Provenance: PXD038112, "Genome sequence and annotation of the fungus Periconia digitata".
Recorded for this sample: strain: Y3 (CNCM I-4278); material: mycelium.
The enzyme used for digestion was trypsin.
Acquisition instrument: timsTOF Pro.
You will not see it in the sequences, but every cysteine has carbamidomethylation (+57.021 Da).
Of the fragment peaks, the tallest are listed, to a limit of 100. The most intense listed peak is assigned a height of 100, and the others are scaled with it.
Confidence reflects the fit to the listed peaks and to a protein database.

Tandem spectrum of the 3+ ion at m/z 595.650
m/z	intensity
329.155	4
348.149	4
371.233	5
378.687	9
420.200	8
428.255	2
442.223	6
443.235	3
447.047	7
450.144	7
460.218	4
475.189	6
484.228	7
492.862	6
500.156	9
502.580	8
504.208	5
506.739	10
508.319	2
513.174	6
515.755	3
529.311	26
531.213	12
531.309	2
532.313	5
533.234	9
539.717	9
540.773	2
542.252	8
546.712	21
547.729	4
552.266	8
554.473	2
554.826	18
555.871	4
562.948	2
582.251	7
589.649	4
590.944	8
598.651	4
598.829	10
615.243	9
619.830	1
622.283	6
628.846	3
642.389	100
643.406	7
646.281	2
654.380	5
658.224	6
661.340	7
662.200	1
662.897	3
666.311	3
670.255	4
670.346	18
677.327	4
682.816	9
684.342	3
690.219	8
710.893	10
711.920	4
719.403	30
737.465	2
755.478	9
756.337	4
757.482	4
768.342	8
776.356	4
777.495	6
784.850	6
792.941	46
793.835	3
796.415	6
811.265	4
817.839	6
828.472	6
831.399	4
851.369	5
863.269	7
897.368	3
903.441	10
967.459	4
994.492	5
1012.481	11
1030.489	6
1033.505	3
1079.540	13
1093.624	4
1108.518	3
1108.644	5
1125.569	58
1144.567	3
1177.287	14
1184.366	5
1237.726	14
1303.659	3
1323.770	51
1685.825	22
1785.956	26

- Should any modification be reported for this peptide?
  No modification to report.

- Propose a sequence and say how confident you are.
  1. EAFNSKPQQIITVPGR [very high, 99%]

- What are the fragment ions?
  348.149 b3
378.687 b7-18^2
428.255 y4
506.739 b9-18^2
515.755 b9^2
529.311 y5
531.213 b5-18
554.826 y10^2
589.649 precursor-18^3
619.830 b11-18^2
628.846 b11^2
642.389 y6
670.346 b12-18^2
677.327 b6
710.893 y13-17^2
719.403 y13^2
737.465 y7-18
755.478 y7
792.941 y14^2
828.472 y15^2
1012.481 b9-18
1030.489 b9
1108.644 y10
1125.569 b10-18
1323.770 y12